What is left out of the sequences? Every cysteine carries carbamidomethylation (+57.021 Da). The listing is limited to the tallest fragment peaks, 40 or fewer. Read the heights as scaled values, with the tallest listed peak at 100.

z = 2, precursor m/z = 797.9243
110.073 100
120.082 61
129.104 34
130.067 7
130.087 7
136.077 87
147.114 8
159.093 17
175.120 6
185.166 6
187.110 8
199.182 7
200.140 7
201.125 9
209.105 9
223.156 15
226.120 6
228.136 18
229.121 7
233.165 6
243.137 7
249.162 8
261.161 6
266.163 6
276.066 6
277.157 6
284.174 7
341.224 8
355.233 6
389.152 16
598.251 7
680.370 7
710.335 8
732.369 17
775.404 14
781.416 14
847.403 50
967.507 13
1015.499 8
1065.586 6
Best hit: unassigned

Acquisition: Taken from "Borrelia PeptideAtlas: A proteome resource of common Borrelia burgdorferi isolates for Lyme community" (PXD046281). Material from Borreliella burgdorferi was analysed. Experimental condition: strain: B31; time: stationary phase; method: Q Exactive.